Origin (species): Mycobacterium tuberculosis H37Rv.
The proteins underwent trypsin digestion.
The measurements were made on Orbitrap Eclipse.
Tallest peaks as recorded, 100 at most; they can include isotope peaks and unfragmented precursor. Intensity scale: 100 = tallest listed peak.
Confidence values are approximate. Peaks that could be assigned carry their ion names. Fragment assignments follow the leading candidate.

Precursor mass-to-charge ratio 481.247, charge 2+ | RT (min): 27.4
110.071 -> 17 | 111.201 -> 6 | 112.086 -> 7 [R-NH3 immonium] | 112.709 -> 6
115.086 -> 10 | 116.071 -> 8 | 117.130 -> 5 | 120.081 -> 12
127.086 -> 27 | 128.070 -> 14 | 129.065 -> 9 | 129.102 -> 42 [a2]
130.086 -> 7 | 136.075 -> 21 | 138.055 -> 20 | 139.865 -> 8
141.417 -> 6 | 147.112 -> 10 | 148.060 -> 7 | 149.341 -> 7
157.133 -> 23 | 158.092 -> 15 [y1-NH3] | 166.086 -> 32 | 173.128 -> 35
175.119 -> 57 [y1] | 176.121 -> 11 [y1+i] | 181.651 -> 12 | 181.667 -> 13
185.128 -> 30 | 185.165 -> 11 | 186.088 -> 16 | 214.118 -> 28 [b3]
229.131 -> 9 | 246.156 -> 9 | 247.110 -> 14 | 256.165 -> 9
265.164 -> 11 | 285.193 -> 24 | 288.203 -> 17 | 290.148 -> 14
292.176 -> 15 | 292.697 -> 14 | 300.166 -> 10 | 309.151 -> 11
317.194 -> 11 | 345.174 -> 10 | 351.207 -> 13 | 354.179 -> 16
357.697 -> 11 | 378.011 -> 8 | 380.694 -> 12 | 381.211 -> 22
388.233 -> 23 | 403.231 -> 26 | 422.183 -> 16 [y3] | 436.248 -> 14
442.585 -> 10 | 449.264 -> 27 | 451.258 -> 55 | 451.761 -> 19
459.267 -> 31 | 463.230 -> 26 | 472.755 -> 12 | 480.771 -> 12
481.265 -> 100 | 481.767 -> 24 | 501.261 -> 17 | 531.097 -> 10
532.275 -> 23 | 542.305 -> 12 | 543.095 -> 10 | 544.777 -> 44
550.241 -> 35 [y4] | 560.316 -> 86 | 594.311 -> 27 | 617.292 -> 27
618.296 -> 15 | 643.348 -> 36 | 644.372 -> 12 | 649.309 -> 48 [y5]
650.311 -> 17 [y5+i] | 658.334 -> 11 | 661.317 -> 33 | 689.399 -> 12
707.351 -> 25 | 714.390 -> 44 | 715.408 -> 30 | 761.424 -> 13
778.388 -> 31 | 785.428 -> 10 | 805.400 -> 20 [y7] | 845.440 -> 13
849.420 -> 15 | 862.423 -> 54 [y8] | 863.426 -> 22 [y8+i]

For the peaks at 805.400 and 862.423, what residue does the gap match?
Gap of 57.023 observed, consistent with residue mass 57.021 for glycine (G).

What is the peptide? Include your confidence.
VGGVVQSC(+57.02)R [almost certain, 99%]
Probable co-eluting peptide: LAAM(+15.99)TAAAAR (2+), giving b2 = 185.13; y2 = 246.16; b3 = 256.17; y3 = 317.19; y4 = 388.23; y5 = 459.27; y6 = 560.32; y7 = 707.35; y8 = 778.39; y9 = 849.42